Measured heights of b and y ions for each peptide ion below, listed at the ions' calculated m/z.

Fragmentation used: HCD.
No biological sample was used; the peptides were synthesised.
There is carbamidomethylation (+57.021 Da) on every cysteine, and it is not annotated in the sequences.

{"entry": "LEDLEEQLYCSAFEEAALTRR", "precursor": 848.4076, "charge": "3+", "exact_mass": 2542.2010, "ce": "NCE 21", "peakList": [[243.134,46,"b2"],[358.161,41,"b3"],[471.245,22,"b4"],[600.288,23,"b5"],[625.828,6,"y11²⁺"],[705.843,25,"y12²⁺"],[729.330,21,"b6"],[787.375,80,"y13²⁺"],[843.917,64,"y14²⁺"],[857.389,14,"b7"],[907.946,54,"y15²⁺"],[970.473,15,"b8"],[972.468,100,"y16²⁺"],[1036.989,78,"y17²⁺"],[1151.044,81,"y19²⁺"],[1215.566,9,"y20²⁺"]]}

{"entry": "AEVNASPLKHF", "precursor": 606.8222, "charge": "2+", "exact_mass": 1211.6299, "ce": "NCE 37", "peakList": [[166.086,40,"y1"],[201.087,89,"b2"],[300.155,15,"b3"],[303.145,100,"y2"],[431.240,13,"y3"],[457.248,10,"y8²⁺"],[641.377,20,"y5"],[728.409,19,"y6"],[799.446,7,"y7"],[913.489,12,"y8"],[1012.557,6,"y9"]]}

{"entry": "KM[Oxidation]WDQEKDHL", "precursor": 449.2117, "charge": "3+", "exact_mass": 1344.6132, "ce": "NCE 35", "peakList": [[132.102,100,"y1"],[256.645,11,"y4²⁺"],[269.161,94,"y2"],[276.138,27,"b2"],[289.126,6,"b4²⁺"],[321.166,8,"y5²⁺"],[384.188,94,"y3"],[385.196,25,"y6²⁺"],[442.709,23,"y7²⁺"],[462.217,14,"b3"],[512.283,61,"y4"],[535.749,44,"y8²⁺"],[539.237,13,"b8²⁺"],[607.767,24,"b9²⁺"],[609.266,25,"y9²⁺"],[641.325,42,"y5"],[705.302,6,"b5"],[769.384,16,"y6"],[884.411,46,"y7"],[1070.490,3,"y8"]]}

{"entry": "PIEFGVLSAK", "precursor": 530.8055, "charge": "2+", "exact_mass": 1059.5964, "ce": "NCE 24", "peakList": [[147.113,5,"y1"],[211.144,59,"b2"],[218.150,3,"y2"],[305.182,8,"y3"],[340.187,26,"b3"],[418.266,6,"y4"],[482.279,2,"y9²⁺"],[487.255,8,"b4"],[517.334,2,"y5"],[544.277,1,"b5"],[574.356,18,"y6"],[643.345,4,"b6"],[721.424,30,"y7"],[756.429,2,"b7"],[843.461,1,"b8"],[850.467,100,"y8"],[914.498,1,"b9"],[963.551,20,"y9"]]}